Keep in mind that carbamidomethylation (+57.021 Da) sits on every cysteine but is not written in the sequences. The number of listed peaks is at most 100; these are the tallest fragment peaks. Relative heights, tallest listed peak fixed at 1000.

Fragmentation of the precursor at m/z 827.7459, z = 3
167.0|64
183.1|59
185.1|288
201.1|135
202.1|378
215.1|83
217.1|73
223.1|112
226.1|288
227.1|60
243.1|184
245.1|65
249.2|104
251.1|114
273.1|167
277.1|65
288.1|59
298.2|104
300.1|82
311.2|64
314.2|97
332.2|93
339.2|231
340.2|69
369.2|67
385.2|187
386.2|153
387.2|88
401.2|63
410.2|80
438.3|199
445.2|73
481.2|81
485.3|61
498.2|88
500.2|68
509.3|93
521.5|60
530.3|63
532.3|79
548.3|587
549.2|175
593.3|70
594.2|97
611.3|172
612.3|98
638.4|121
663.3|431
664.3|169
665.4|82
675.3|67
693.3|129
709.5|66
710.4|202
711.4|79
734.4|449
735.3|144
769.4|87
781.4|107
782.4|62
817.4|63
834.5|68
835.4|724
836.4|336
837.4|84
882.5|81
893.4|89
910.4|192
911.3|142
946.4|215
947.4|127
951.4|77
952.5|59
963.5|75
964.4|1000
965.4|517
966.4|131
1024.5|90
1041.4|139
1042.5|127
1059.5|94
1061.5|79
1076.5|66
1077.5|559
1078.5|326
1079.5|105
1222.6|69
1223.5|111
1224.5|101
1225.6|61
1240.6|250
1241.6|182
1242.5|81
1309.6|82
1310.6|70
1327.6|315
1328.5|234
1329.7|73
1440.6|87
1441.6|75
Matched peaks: y1 (185.1), y2 (298.2), y3 (385.2), y4 (548.3), y5 (663.3), y5(2+) (332.2), y6 (734.4), y7 (835.4), y8 (964.4), y9 (1077.5), y10 (1240.6), y11 (1327.6), y12 (1440.6), b2 (202.1), b3 (273.1), b5 (498.2), b6 (611.3), b7 (710.4), b8 (781.4), b9 (910.4), b10 (1041.4), y1-H2O (167.0), y4-H2O (530.3), y7-H2O (817.4), y8-H2O (946.4), y9-H2O (1059.5), y10-H2O (1222.6), y11-H2O (1309.6), b5-NH3 (481.2), b6-H2O (593.3), b6-NH3 (594.2), b7-NH3 (693.3), b9-NH3 (893.4), b10-NH3 (1024.5), a3 (245.1), a9 (882.5), y10-NH3 or b12-H2O (1223.5), y4 iso1 (549.2), b7 iso1 (711.4), y6 iso1 (735.3), b8 iso1 (782.4), y7 iso1 (836.4), b9 iso1 (911.3), y8 iso1 (965.4), y9 iso1 (1078.5), y11 iso1 (1328.5), y12 iso1 (1441.6)
Interpretation: SNAPQIVAEMLSYLETADYSIR(+10) [secure, 99%]
Chemical formula: C102[13C]6H171N23[15N]4O37S; Mass error: +1.1 ppm; Backbone bonds with an ion: 19 of 21; From protein: AP-2 complex subunit alpha-2 (AP2A2, O94973); Position in protein: 399-420; Organism: Homo sapiens; Precursor neutral mass: 2480.216 Da; Order not shown by the fragments: S1-N2, P4-Q5

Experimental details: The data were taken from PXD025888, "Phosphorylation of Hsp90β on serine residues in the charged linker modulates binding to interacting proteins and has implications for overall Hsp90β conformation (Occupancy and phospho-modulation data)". Taxonomy: Homo sapiens. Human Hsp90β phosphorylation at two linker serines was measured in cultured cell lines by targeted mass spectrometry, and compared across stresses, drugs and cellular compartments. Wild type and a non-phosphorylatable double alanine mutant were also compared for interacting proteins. Acquisition was done on Orbitrap Fusion. Fragment tolerance: 0.5 m/z.